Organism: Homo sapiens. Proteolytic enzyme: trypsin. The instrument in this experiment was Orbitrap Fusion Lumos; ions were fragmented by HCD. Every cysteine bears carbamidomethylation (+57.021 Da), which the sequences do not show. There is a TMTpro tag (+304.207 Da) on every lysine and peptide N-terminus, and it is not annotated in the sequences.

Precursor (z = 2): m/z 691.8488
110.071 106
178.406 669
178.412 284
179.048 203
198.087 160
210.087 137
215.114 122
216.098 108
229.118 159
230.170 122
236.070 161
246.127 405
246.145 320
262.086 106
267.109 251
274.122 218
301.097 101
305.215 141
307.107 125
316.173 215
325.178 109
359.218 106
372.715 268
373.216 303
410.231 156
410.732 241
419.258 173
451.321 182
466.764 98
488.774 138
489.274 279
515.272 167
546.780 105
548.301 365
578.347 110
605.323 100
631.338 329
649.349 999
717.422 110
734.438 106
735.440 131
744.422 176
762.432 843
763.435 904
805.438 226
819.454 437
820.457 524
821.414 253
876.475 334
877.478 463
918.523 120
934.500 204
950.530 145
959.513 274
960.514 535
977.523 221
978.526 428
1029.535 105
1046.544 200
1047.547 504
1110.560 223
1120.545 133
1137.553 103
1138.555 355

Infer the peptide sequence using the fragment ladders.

From precursor m/z 691.8488 and charge 2+, the neutral mass comes to 1381.683 Da.

From the N-terminus, the b series, with one proton (1.007) as its origin:
b1 419.258: +418.251 = N with the terminal +304.21
b2 548.301: +129.043 = E
b3 649.349: +101.048 = T
b4 762.432: +113.083 = L/I
b5 819.454: +57.022 = G
b6 876.475: +57.021 = G
b7 977.523: +101.048 = T
b8 1137.553: +160.030 = C(+57.02)
Step from the last b ion to MH+ less water: 227.13 = maybe A + R, or L/I + N, or Q + V; order not shown

Combined: NETLGGTC(227.13 Da). These steps give only the mass of each gap. I and L are not distinguished.

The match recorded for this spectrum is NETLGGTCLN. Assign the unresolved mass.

The gap of 227.13 is LN, calculated 227.127.
The whole peptide comes to 1381.683 Da, against 1381.683 measured.

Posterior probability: 99%
Annotated peaks:
  198.087 int GGT-18
  216.098 int GGT
  229.118 y2-17
  246.145 y2
  305.215 intact tag
  419.258 b1
  548.301 b2
  631.338 b3-18
  649.349 b3
  734.438 a4
  744.422 b4-18
  762.432 b4
  819.454 b5
  876.475 b6
  959.513 b7-18
  977.523 b7
  1137.553 b8